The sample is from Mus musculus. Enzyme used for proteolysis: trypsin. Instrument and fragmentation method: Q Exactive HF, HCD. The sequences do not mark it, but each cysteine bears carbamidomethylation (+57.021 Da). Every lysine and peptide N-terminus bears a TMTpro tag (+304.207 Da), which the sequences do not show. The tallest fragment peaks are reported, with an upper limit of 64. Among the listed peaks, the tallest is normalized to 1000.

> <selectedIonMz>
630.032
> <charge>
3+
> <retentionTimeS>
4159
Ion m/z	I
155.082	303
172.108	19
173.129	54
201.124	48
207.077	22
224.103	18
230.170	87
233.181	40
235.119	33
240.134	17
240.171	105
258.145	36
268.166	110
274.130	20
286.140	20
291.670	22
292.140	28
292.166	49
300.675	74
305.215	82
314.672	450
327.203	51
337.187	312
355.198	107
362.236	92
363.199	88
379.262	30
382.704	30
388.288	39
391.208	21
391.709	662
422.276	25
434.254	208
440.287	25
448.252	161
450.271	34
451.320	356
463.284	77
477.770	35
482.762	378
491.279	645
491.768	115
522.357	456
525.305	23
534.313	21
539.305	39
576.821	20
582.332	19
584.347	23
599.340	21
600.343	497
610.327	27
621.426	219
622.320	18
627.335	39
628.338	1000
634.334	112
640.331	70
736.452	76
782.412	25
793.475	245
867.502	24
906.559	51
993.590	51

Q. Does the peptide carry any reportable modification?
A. None to report.

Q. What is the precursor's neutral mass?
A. The neutral mass is 1887.074 Da, from (m/z − 1.00728) × 3.

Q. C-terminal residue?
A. The residue is lysine (K).

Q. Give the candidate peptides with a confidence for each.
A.
* GEHPGLSIGDVAK | firm

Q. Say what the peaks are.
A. {"155.082": "internal PG", "173.129": "internal LS-CO", "201.124": "internal LS", "235.119": "internal HP", "240.134": "internal GLS-H2O", "258.145": "internal GLS", "268.166": "internal PGL", "286.140": "internal IGD", "292.140": "internal HPG", "305.215": "intact tag", "314.672": "b3^2+", "355.198": "internal PGLS", "362.236": "b1", "363.199": "b4^2+", "382.704": "b5-H2O^2+", "391.709": "b5^2+", "448.252": "b6^2+", "451.320": "y1", "463.284": "a2", "482.762": "b7-H2O^2+", "491.279": "b2", "491.768": "b7^2+", "522.357": "y2", "525.305": "internal PGLSIG", "539.305": "b8-H2O^2+", "576.821": "b9^2+", "600.343": "a3", "610.327": "b3-H2O", "621.426": "y3", "628.338": "b3", "634.334": "b10^2+", "736.452": "y4", "782.412": "b5", "793.475": "y5", "906.559": "y6", "993.590": "y7"}

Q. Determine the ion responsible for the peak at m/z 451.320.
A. The annotation at m/z 451.320 is y1, which stands for the last residue (K), charge 1+.

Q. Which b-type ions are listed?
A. b1, b2, b3, b4, b5, b6, b7, b9 and b10.

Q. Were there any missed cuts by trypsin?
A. The peptide contains none.

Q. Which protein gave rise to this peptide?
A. High mobility group protein B1 (Hmgb1, P63158), residues 115 to 127.